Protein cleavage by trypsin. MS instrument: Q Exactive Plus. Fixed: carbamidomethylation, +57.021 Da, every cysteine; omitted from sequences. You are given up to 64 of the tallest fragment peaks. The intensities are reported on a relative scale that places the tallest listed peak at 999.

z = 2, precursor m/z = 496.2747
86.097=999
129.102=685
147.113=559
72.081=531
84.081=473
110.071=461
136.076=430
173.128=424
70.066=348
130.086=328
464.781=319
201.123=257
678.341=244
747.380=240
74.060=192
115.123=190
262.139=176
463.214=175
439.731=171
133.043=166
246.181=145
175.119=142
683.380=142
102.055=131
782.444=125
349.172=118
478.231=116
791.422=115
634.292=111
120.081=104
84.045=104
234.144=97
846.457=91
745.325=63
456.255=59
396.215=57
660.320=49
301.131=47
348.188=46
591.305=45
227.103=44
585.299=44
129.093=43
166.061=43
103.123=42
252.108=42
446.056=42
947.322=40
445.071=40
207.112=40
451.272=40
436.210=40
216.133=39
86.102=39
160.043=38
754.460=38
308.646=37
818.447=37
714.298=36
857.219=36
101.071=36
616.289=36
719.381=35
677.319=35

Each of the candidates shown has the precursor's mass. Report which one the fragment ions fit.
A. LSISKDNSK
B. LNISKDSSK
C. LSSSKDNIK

A
Looking at matched b and y ions, we get 10 for A, 4 for B and 5 for C.

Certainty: 0.99
Fragment matches:
imm(L/I): 86.097
y1-H2O: 129.102
y1: 147.113
imm(K-NH3): 84.081
a2: 173.128
y1-NH3: 130.086
b2: 201.123
y6: 678.341
y4: 463.214
y8(2+): 439.731
y7: 791.422
y2: 234.144
y7(2+): 396.215
y3: 348.188
y5: 591.305
y2-H2O: 216.133